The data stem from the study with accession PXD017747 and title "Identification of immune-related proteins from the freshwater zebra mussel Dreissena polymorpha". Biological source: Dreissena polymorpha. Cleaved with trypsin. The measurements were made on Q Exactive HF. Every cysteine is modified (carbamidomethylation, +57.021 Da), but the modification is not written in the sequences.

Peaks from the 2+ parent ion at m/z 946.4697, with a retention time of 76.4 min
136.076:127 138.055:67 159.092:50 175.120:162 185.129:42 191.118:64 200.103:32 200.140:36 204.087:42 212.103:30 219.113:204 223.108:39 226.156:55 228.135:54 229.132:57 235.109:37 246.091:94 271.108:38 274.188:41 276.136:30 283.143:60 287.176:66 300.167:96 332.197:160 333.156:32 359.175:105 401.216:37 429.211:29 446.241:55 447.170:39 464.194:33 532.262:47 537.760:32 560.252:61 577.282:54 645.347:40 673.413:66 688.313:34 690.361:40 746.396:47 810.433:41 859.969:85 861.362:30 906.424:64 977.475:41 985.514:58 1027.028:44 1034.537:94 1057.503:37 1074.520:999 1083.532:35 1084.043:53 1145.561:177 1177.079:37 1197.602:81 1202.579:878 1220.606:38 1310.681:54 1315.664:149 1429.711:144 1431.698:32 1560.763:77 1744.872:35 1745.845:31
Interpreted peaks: 175.120 is y1 +R, 274.188 is y2 +V, 746.396 is y7, 906.424 is y8 +C, 977.475 is y9 +A, 1074.520 is y10 +P, 537.760 is y10 2+, 1145.561 is y11 +A, 1202.579 is y12 +G, 1315.664 is y13 +I, 1429.711 is y14 +N, 1560.763 is y15 +M, 1744.872 is y17 +AI, 219.113 is b2 +FA, 332.197 is b3 +I, 577.282 is b5 +MN, 690.361 is b6 +I, 1057.503 is y10-NH3, 560.252 is b5-NH3, 191.118 is a2, 185.129 is int. AI, 200.140 is int. NI-CO, 228.135 is int. NI, 246.091 is int. MN, 359.175 is int. IMN
Best match: FAIMNIGAPACGMNAVVR, 0.99
Mods: only the fixed ones
Chemical formula: C81H134N24O22S3
Intensity explained: 66%
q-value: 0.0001
Neutral mass: 1890.925 Da
Stretches of unproven order: G12-V16